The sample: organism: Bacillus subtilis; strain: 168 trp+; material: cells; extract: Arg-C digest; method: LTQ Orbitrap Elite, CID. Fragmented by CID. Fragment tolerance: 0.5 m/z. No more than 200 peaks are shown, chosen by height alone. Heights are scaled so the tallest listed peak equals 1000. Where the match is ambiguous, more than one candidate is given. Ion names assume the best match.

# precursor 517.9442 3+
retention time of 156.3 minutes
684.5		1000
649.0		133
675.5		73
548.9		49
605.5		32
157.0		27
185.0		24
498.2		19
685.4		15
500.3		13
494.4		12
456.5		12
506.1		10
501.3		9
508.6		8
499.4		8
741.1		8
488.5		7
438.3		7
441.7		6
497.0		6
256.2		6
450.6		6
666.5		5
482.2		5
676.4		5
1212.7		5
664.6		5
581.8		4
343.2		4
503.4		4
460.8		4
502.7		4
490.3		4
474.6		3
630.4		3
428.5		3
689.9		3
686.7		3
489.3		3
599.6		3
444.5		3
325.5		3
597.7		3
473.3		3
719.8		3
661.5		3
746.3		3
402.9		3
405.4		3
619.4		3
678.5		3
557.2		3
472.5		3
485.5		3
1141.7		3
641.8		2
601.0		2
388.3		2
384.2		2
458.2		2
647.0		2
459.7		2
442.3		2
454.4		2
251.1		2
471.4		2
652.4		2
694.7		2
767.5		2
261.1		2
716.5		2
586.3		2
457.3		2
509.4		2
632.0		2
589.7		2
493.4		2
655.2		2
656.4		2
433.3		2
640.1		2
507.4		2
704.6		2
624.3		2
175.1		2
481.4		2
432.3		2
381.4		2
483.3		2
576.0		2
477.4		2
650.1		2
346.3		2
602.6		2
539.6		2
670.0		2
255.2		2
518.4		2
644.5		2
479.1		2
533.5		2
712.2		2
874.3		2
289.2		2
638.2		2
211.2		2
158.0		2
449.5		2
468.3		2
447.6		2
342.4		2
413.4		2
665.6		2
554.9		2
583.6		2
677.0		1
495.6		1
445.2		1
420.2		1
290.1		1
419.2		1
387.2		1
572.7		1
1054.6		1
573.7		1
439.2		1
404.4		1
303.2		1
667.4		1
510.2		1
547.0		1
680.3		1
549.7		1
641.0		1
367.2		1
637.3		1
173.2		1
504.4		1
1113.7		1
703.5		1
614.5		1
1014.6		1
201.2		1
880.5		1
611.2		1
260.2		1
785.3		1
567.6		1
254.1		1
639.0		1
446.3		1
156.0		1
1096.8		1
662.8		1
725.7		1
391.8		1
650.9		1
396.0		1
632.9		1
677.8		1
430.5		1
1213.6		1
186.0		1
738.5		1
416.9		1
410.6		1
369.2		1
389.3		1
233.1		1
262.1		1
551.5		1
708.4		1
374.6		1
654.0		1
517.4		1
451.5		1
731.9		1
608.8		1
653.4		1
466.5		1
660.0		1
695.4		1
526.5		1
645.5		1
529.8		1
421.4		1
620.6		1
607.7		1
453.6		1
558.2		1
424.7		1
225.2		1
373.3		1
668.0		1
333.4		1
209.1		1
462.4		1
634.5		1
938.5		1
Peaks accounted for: 548.9 y9²⁺, 605.5 y10²⁺, 649.0 y11²⁺, 684.5 y12²⁺, 185.0 b2, 675.5 y12-H2O²⁺, 157.0 a2
Interpretation: AIASITLDHEFVVH - strong
Modifications: none
Intensity explained: 74%
Backbone bonds with an ion: 4 of 13
Observed mass: 1550.811 Da
Peptide ends: one end was not made by the enzyme